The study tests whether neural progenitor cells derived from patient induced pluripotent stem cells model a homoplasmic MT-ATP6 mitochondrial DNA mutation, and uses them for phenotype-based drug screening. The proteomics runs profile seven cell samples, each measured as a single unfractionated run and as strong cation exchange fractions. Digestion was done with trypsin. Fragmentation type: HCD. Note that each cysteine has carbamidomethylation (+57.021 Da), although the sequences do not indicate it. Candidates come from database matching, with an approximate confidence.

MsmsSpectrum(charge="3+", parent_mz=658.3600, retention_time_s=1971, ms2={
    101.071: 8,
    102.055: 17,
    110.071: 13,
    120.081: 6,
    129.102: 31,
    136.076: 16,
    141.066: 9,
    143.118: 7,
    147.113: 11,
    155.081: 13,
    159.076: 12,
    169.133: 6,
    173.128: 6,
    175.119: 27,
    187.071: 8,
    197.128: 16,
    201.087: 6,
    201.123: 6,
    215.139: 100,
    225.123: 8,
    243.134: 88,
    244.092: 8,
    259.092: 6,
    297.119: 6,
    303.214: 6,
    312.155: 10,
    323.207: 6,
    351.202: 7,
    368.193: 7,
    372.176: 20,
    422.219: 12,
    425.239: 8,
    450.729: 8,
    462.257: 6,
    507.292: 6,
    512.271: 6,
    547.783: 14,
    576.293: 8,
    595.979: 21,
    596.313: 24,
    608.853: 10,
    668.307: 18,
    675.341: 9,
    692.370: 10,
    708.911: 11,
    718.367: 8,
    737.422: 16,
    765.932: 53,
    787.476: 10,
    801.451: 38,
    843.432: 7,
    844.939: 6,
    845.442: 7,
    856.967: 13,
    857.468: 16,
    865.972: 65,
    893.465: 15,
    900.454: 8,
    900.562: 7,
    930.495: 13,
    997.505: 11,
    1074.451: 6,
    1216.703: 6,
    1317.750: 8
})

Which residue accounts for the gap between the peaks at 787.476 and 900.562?
The gap equals 113.086 and corresponds to leucine or isoleucine (L/I), which has a residue mass of 113.084.

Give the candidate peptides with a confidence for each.
LEEAGGVTSTQIELNKKR
Match probability: 0.99

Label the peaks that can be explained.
{"a2": 215.139, "b2": 243.134, "y16(2+)": 865.972, "y14(2+)": 765.932, "y15(2+)": 801.451, "y1": 175.119, "b3": 372.176, "imm. E": 102.055, "y13(2+)": 737.422, "y16-H2O(2+) 13C": 857.468, "y16-H2O(2+)": 856.967, "y17(2+)": 930.495, "y12(2+)": 708.911, "y6": 787.476, "y10(2+)": 608.853, "imm. Q": 101.071, "y11": 1317.750, "b2-H2O": 225.123, "y7": 900.562, "y10": 1216.703, "internal EE": 259.092, "y2": 303.214, "internal EA": 201.087, "internal VT": 201.123, "internal VT-CO": 173.128}
Another precursor seems to contribute: GEPGPVGVQGPPGPAGEEGKR (3+, m/z 658.00): b2 187.071, y6 675.341, y8 843.432, y9 900.454, y10 997.505